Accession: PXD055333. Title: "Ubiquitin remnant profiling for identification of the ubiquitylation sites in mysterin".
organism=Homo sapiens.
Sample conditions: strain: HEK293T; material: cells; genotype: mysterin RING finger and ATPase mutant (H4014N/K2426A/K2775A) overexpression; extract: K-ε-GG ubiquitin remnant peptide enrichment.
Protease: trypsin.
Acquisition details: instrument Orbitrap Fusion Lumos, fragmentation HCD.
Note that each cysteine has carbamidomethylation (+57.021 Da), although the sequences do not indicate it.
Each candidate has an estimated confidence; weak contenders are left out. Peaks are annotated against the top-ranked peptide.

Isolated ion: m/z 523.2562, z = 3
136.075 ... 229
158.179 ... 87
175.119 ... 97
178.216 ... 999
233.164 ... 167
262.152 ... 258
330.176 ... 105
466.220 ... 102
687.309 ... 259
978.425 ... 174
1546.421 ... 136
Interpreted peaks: y5 687.309, y2 262.152, imm Y 136.075, y7 978.425, a2 233.164, b3-H2O 330.176, y1 175.119
Peptide: LFSK(gg)YQYFDSR
Est. probability: 90%
Molecular formula: C73H102N18O21
Calculated mass: 1566.7467 Da
Share of listed intensity explained: 49%
Bond coverage: 4 of 10
From protein: Transmembrane protein 18 (TMEM18, Q96B42)
Position in protein: 79-89
Organism: Homo sapiens